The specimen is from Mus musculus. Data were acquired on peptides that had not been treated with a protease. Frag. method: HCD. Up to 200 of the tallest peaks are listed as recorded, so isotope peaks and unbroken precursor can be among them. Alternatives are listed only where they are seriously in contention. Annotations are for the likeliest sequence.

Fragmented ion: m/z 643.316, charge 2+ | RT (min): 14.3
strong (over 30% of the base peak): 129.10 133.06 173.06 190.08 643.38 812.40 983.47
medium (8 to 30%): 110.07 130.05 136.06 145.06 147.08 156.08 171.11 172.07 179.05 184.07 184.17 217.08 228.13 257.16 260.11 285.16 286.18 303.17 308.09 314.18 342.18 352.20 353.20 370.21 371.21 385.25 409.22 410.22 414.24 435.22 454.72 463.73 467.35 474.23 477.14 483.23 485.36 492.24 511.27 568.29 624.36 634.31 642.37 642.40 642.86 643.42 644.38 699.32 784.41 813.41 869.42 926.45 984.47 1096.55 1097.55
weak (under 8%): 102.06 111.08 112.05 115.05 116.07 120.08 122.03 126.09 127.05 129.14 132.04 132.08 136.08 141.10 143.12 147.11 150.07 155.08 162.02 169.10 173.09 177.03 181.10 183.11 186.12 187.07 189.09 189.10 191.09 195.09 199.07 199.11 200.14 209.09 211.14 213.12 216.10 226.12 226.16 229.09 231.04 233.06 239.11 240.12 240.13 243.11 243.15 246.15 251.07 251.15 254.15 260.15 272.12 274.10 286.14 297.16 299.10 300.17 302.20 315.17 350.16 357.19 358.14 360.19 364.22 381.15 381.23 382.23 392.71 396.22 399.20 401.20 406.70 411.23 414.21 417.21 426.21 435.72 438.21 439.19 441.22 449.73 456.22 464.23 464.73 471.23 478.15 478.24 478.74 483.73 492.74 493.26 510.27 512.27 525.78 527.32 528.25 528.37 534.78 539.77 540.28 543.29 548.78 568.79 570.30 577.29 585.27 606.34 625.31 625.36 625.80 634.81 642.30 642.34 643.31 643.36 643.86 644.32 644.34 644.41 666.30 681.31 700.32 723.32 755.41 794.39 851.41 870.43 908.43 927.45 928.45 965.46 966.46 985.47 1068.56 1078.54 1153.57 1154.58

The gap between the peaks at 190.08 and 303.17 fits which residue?
The gap equals 113.09 and corresponds to leucine or isoleucine (L/I), which has a residue mass of 113.08.

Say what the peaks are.
133.06 = y1 +N, 190.08 = y2 +G, 303.17 = y3 +L, 360.19 = y4 +G, 417.21 = y5 +G, 474.23 = y6 +G, 186.12 = b2 +KG, 243.15 = b3 +G, 300.17 = b4 +G, 357.19 = b5 +G, 414.21 = b6 +G, 471.23 = b7 +G, 528.25 = b8 +G, 585.27 = b9 +G, 699.32 = b11 +GG, 350.16 = b11^2, 812.40 = b12 +L, 406.70 = b12^2, 869.42 = b13 +G, 435.22 = b13^2, 926.45 = b14 +G, 463.73 = b14^2, 983.47 = b15 +G, 492.24 = b15^2, 1096.55 = b16 +L, 548.78 = b16^2, 1153.57 = b17 +G, 577.29 = b17^2, 115.05 = y1-18, 172.07 = y2-18, 173.06 = y2-17, 285.16 = y3-18, 286.14 = y3-17, 342.18 = y4-18, 169.10 = b2-17, 226.12 = b3-17, 681.31 = b11-18, 794.39 = b12-18, 851.41 = b13-18, 426.21 = b13-18^2, 908.43 = b14-18, 454.72 = b14-18^2, 965.46 = b15-18, 483.23 = b15-18^2, 1078.54 = b16-18, 539.77 = b16-18^2, 568.29 = b17-18^2, 784.41 = a12, 1068.56 = a16, 634.31 = prec-18^2, 143.12 = GL-28 internal, 171.11 = GL internal, 228.13 = GGL internal, 229.09 = GGGG internal, 191.09 = y2+i, 435.72 = b13^2+i, 464.23 = b14^2+i, 464.73 = b14^2+2i, 483.73 = b15-18^2+i, 492.74 = b15^2+i, 540.28 = b16-18^2+i, 568.79 = b17-18^2+i, 634.81 = prec-18^2+i, 700.32 = b11+i, 813.41 = b12+i, 870.43 = b13+i, 927.45 = b14+i, 928.45 = b14+2i, 966.46 = b15-18+i, 984.47 = b15+i, 985.47 = b15+2i, 1097.55 = b16+i, 1154.58 = b17+i

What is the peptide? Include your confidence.
KGGGGGGGGGGLGGGLGN
Conf.: very strong, 99%

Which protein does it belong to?
Calpain small subunit 1 (Capns1, O88456), residues 9 to 26.